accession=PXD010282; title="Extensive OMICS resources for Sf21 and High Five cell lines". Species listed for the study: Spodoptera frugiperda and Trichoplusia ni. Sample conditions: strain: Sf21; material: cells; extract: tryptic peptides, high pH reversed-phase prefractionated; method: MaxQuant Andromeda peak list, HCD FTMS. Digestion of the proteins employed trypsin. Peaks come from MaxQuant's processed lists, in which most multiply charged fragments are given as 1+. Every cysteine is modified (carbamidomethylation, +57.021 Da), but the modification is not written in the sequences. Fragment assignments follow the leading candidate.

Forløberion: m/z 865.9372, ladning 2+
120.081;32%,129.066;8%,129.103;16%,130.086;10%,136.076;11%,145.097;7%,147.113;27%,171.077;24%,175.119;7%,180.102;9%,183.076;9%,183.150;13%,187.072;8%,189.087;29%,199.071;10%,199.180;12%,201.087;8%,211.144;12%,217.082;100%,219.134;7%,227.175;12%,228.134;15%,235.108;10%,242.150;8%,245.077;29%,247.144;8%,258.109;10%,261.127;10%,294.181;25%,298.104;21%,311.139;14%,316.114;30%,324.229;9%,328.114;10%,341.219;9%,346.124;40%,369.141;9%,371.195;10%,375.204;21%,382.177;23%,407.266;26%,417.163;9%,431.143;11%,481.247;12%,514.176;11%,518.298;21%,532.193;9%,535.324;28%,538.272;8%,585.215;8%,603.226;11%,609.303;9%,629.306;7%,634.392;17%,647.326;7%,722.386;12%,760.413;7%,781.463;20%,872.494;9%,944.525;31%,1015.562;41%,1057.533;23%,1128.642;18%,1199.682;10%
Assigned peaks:
217.082	b2
1015.562	y8
346.124	b3
120.081	Imm-F
944.525	y7
316.114	DEA internal
245.077	DE internal
189.087	a2
535.324	y4
147.113	y1
407.266	y3
294.181	y2
382.177	AYF internal
518.298	y4-NH3
298.104	DEA-H2O internal
375.204	FVQ internal
781.463	y6
1128.642	y9
634.392	y5
129.103	y1-H2O
228.134	VQ internal
311.139	YF internal
481.247	AYFV internal
514.176	b5-H2O
431.143	DEAD internal
603.226	b6
136.076	Imm-Y
1199.682	y10
258.109	ADA internal
371.195	ADAL internal
235.108	AY internal
199.071	b2-H2O
328.114	b3-H2O
130.086	y1-NH3
417.163	b4
183.076	EA-H2O internal
532.193	b5
341.219	VQL internal
242.150	QL internal
585.215	b6-H2O
201.087	EA internal
187.072	AD internal
247.144	FV internal
Candidate peptides:
  TDEADALAYFVQLFK, firm
Mods: none
Elemental formula: C81H119N17O25
Precursor error: +2.0 ppm
Share of listed intensity explained: 79%
Cleavages seen: 13 of 14
Measured neutral mass: 1729.860 Da
Residues whose order the peaks leave open: T1-D2